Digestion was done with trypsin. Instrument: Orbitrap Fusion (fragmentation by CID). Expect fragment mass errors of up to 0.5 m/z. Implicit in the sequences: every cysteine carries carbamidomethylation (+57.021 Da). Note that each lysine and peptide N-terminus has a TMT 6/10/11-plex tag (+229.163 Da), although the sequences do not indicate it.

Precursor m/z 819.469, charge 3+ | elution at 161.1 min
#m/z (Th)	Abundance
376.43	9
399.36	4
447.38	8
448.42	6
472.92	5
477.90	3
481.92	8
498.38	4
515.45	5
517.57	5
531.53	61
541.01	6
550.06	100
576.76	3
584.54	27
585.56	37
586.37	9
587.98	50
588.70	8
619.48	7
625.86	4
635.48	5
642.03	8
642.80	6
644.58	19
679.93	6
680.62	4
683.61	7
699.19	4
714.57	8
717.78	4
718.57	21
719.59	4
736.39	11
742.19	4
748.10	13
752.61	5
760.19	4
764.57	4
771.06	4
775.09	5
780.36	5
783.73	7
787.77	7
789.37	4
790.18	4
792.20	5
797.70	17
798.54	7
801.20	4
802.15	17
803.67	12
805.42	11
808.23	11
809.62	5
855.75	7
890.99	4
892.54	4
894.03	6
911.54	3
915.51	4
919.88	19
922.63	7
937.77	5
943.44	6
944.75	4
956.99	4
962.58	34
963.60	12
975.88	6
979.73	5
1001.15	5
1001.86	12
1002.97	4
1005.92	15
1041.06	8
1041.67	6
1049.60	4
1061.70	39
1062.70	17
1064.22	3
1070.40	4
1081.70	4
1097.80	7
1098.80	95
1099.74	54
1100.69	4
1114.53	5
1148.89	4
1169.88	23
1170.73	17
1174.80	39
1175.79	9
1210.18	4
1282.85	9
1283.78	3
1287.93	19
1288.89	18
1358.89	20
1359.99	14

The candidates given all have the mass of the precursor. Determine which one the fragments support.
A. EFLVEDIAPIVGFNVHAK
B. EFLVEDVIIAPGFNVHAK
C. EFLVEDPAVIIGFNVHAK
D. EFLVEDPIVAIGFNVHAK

The peptide is EFLVEDVIIAPGFNVHAK (B).

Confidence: 0.99
Annotated peaks:
376.43 → y1
447.38 → y2
481.92 → b6²⁺
531.53 → b7²⁺ or y13-H2O³⁺
550.06 → y8²⁺
584.54 → y3
585.56 → y9²⁺
587.98 → b8²⁺
619.48 → b3
642.03 → y10²⁺
644.58 → b9²⁺
683.61 → y4
718.57 → b4
748.10 → y12²⁺ or b12-H2O²⁺
797.70 → y5
798.54 → y5 13C
805.42 → y13²⁺
919.88 → y15²⁺
944.75 → y6
962.58 → b6
963.60 → b6 13C
1001.86 → y7
1002.97 → y7 13C
1005.92 → b16²⁺
1041.06 → b17²⁺ or y17-H2O²⁺
1061.70 → b7
1062.70 → b7 13C
1081.70 → y8-NH3
1098.80 → y8
1099.74 → y8 13C
1169.88 → y9
1170.73 → y9 13C
1174.80 → b8
1175.79 → b8 13C
1282.85 → y10
1283.78 → y10 13C
1287.93 → b9
1288.89 → b9 13C
1358.89 → b10
1359.99 → b10 13C